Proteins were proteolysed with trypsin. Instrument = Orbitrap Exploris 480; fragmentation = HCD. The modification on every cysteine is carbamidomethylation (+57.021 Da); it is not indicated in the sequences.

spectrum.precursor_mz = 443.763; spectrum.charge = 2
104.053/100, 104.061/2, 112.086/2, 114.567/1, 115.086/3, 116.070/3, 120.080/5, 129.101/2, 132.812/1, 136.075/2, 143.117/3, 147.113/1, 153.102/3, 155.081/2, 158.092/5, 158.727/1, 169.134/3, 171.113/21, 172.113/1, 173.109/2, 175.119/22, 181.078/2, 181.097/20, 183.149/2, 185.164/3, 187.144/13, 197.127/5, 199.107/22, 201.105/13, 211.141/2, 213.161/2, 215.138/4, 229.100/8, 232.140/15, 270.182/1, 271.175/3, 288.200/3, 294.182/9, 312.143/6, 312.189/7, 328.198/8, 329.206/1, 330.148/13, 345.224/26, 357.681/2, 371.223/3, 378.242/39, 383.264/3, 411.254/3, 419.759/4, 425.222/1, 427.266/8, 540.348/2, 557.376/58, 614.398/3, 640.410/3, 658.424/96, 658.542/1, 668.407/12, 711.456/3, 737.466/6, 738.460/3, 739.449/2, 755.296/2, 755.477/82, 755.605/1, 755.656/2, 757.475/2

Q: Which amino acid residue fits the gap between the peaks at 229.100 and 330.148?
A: Observed difference: 101.048. Matching residue: threonine (T). Residue mass: 101.048.

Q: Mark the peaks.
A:
- imm(M), 104.05
- imm(R-NH3), 112.09
- int. GI-CO, 143.12
- y1-NH3, 158.09
- int. GI, 171.11
- y1, 175.12
- int. PT-H2O, 181.10
- int. IV-CO, 185.16
- int. TI-CO, 187.14
- int. TI-H2O, 197.13
- int. PT, 199.11
- a2, 201.11
- int. IV, 213.16
- int. TI, 215.14
- b2, 229.10
- int. IVG, 270.18
- y2-NH3, 271.18
- y2, 288.20
- int. PTI-H2O, 294.18
- int. PTI, 312.19
- y3-NH3, 328.20
- b3, 330.15
- y3, 345.22
- y7^2+, 378.24
- int. IVGI, 383.26
- b4-H2O, 425.22
- y4-NH3, 427.27
- y5-NH3, 540.35
- y5, 557.38
- y6-H2O, 640.41
- y6, 658.42
- y7-H2O, 737.47
- y7, 755.48

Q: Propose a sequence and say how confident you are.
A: MPTIVGIR
Confidence: near certain

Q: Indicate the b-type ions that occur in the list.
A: b2 and b3.

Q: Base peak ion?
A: The signal at m/z 104.053 corresponds to imm(M), namely the immonium ion of methionine.

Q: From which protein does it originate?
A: Glutamine--tRNA ligase (glnS, Q1LQ72), residues 319 to 326.

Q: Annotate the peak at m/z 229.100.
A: Peak at m/z 229.100, assigned b2: the first 2 residues (MP), charge 1+.